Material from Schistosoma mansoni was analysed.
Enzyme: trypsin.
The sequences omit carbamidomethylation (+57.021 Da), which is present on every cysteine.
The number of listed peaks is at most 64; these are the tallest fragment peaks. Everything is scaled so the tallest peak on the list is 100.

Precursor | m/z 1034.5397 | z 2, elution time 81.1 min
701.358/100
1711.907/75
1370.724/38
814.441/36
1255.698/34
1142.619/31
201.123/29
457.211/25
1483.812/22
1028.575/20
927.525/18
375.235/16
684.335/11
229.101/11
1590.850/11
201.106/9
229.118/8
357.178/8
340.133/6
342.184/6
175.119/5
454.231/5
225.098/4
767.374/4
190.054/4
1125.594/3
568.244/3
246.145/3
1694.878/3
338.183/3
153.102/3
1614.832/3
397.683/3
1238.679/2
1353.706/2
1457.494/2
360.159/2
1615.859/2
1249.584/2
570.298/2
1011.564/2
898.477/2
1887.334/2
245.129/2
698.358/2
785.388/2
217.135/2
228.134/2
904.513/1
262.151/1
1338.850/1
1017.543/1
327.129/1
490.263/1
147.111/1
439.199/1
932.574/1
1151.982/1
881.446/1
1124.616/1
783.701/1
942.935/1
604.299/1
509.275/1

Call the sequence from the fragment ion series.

For the precursor at m/z 1034.5397 in charge state 2+, the neutral mass is 2067.065 Da.

y series, read from the C-terminus, starting from water plus a proton (19.018):
y1 175.119: +156.101 = R
y2 262.151: +87.032 = S
y3 375.235: +113.084 = L/I
y4 490.263: +115.028 = D
y5 604.299: +114.036 = N
y6 701.358: +97.059 = P
y7 814.441: +113.083 = L/I
y8 927.525: +113.084 = L/I
y9 1028.575: +101.050 = T
y10 1142.619: +114.044 = N
y11 1255.698: +113.079 = L/I
y12 1370.724: +115.026 = D
y13 1483.812: +113.088 = L/I
y15 1711.907: +228.095 = a gap that may be D + L/I, or E + V, or M + P, or N + N (this step gives no order)
From the end of the y ladder to the whole peptide (MH+): 356.17 = a gap that this step does not resolve

b series | from N-terminus | start H+ (1.007):
b2 229.118: +228.111 = a gap that may be D + L/I, or E + V, or M + P (this step gives no order)
b3 357.178: +128.060 = Q
b4 454.231: +97.053 = P
b6 698.358: +244.127 = a gap that may be F + P, or L/I + M (this step gives no order)

Joining the ladders at b 454.231 and y 1483.812: 131.04 = M

Together the steps give <228.111>QPMLDLNTLLPNDLSR, with each open stretch written as its mass. Read L as L or I.

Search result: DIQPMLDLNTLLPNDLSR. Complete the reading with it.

The gap of 228.111 is DI, calculated 228.111.
The whole peptide comes to 2067.067 Da, against 2067.065 measured.

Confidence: 99%
Interpreted peaks:
mz,ion
175.12,y1
201.11,int(PM-28)
201.12,a2
228.13,int(LN)
229.10,int(PM)
229.12,b2
262.15,y2
327.13,int(PND)
342.18,int(PML)
357.18,b3
360.16,int(MLD)
375.24,y3
454.23,b4
457.21,int(PMLD)
490.26,y4
568.24,b5-17
570.30,int(PMLDL)
604.30,y5
684.34,y6-17
698.36,b6
701.36,y6
814.44,y7
927.53,y8
1028.58,y9
1124.62,y10-18
1125.59,y10-17
1142.62,y10
1238.68,y11-17
1255.70,y11
1353.71,y12-17
1370.72,y12
1483.81,y13
1694.88,y15-17
1711.91,y15